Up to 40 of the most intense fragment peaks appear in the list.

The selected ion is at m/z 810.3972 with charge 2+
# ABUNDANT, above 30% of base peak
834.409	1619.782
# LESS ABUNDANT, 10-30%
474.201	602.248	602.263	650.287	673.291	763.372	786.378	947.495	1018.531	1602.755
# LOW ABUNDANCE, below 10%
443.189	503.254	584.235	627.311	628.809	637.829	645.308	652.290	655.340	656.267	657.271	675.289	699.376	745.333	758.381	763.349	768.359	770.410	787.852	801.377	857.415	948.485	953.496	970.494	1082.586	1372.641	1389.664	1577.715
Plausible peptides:
#1 MVDQQAIALM[Oxidation]QEAR (near certain)
Elemental formula: C66H114N20O23S2 | Theoretical neutral mass: 1618.7807 Da | Precursor error: -0.5 ppm | Cleavages seen: 9 of 13 | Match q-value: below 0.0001 | Species: Akkermansia muciniphila | Order taken from the database: M1-V2, Q11-R14
Assignments:
m/z 503.254: y4+
m/z 650.287: y5+
m/z 763.372: y6+
m/z 834.409: y7+
m/z 947.495: y8+
m/z 1018.531: y9+
m/z 637.829: y11++
m/z 1389.664: y12+
m/z 474.201: b4+
m/z 602.263: b5+
m/z 673.291: b6+
m/z 786.378: b7+
m/z 857.415: b8+
m/z 970.494: b9+
m/z 699.376: y6-CH4SO+
m/z 770.410: y7-CH4SO+
m/z 1082.586: y10-CH4SO+
m/z 628.809: y11-H2O++
m/z 1372.641: y12-NH3+
m/z 656.267: b6-NH3+
m/z 768.359: b7-H2O+
m/z 758.381: a7+
m/z 801.377: precursor-H2O++
m/z 1619.782: precursor+
m/z 443.189: int. DQQA

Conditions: Sample source (organism): Akkermansia muciniphila ATCC BAA-835. The sample: strain: ATCC BAA-835; treatment: monoculture; medium: BHI base medium; material: cell pellet; time: 24 h. Protein cleavage by trypsin. Spectra from timsTOF Pro.